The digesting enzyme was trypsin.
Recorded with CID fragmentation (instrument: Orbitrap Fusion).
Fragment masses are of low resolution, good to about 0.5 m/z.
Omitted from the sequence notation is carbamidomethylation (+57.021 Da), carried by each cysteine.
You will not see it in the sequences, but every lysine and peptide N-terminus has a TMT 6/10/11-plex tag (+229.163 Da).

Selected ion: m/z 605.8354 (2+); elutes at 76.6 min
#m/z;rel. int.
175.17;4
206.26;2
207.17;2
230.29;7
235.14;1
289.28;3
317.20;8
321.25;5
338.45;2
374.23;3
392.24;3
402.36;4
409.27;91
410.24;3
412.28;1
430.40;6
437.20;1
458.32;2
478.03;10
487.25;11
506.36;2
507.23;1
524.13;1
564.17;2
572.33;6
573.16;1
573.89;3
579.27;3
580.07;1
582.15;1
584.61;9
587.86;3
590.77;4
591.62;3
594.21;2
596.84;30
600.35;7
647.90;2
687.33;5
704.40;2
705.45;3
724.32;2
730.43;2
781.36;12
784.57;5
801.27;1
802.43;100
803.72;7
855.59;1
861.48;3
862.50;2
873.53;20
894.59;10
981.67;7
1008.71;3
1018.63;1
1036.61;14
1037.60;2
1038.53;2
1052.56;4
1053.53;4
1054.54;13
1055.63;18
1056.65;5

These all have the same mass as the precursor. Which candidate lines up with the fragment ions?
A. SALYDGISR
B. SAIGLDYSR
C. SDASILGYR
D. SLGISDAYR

D
Match counts for b and y ions: 5 for A, 5 for B, 7 for C and 15 for D.

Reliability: 0.99
Identified fragments: [(175.17, "y1"), (289.28, "a1"), (317.20, "b1"), (321.25, "y2-NH3"), (392.24, "y3-NH3"), (402.36, "a2"), (409.27, "y3"), (410.24, "y3 iso1"), (430.40, "b2"), (487.25, "b3"), (572.33, "a4"), (596.84, "precursor-H2O++"), (600.35, "b4"), (687.33, "b5"), (724.32, "y6"), (781.36, "y7"), (784.57, "b6-H2O"), (802.43, "b6"), (873.53, "b7"), (894.59, "y8"), (1036.61, "b8"), (1037.60, "b8 iso1")]